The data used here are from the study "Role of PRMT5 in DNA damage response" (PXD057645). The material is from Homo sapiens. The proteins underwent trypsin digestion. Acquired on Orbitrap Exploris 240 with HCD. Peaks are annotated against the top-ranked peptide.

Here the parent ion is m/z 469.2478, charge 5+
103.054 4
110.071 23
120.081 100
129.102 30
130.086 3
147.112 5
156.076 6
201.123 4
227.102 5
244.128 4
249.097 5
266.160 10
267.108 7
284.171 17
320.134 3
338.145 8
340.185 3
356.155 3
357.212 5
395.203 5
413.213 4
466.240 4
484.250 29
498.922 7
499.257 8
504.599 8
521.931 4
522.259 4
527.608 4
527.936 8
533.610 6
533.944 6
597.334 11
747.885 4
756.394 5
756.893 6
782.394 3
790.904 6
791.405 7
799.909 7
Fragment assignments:
ion	m/z
y1+ +K	147.112
y2+ +H	284.171
y3+ +E	413.213
y4+ +A	484.250
y5+ +L	597.334
b2+ +KD	244.128
b3+ +I	357.212
b13++	756.394
b13+++	504.599
b14++ +S	799.909
b14+++	533.610
y1-H2O+	129.102
y1-NH3+	130.086
y2-H2O+	266.160
y3-H2O+	395.203
y4-H2O+	466.240
b2-NH3+	227.102
b3-NH3+	340.185
b13-NH3++	747.885
b14-H2O++	790.904
internal EH-H2O	249.097
internal EH	267.108
internal AEH-H2O	320.134
internal AEH	338.145
imm H	110.071
imm F	120.081
b14+++ iso1	533.944
b13++ iso1	756.893
b14-H2O++ iso1	791.405
Top candidate: KDIIKFLQEHGSDSFLAEHK
How sure: good, 90%
Formula: C106H164N28O32
Error: -1.7 ppm
Intensity explained: 86%
Bonds covered: 9 of 19
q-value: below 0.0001
Measured neutral mass: 2341.203 Da